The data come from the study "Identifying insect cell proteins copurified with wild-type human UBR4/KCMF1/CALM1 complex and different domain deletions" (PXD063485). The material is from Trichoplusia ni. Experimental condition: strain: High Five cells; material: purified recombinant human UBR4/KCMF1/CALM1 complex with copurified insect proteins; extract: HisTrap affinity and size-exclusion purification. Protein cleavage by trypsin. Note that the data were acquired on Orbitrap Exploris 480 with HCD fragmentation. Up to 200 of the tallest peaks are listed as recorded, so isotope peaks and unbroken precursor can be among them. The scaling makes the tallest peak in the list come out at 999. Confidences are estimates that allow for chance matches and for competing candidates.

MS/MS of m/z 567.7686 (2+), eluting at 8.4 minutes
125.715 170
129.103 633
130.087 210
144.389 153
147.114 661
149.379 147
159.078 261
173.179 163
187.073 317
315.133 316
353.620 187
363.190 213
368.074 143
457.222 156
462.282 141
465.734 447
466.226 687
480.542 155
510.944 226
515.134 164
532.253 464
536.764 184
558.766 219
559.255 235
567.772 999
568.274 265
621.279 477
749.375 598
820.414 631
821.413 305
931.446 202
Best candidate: ADQAKEESEK (confidence 0.99)
Mods: none | Precursor mass error: +2.3 ppm | Matched intensity: 80% | Backbone bonds with an ion: 7 of 9 | Source protein: Ribosome-binding protein 1-like isoform X1 (LOC113504836, A0A7E5WSG9) | Residues: 590-599 | Species: Trichoplusia ni
Assigned peaks: 129.103 = y1-18, 130.087 = y1-17, 147.114 = y1, 159.078 = a2, 187.073 = b2, 315.133 = b3, 363.190 = y3, 465.734 = y8-18(2+), 466.226 = y8-17(2+), 532.253 = y9(2+), 558.766 = precursor-18(2+), 559.255 = precursor-17(2+), 567.772 = precursor(2+), 568.274 = precursor(2+) isotope, 621.279 = y5, 749.375 = y6, 820.414 = y7, 821.413 = y7 isotope, 931.446 = y8-17